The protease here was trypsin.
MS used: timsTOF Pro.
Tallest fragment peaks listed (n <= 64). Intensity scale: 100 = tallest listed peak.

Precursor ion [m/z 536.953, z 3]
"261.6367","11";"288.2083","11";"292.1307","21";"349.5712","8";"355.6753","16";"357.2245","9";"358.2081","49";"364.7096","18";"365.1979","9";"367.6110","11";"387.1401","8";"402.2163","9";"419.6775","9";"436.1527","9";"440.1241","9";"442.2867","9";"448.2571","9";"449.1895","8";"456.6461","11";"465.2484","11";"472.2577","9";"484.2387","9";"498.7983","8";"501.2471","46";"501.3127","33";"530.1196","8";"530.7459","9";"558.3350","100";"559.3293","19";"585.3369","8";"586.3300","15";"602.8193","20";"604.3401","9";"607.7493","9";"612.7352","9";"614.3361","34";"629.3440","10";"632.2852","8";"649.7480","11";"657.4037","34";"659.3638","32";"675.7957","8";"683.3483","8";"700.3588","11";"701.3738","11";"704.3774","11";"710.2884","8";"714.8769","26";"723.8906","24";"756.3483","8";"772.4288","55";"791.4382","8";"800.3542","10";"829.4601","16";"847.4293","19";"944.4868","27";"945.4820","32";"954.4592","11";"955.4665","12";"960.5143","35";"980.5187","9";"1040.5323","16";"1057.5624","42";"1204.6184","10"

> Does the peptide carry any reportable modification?
The answer is no.

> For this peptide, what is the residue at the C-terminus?
Lysine, written K.

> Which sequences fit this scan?
YQLFLDSLRDPNK
Reliability: very strong

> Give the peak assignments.
358.2081,y3
1057.5624,y9
659.3638,y11 2+
945.4820,y8 isotope
944.4868,y8
714.8769,y12-NH3 2+
292.1307,b2
602.8193,y10 2+
1040.5323,y9-NH3
829.4601,y7
629.3440,y5
1204.6184,y10
402.2163,y10 3+
357.2245,int(SLR)
980.5187,b8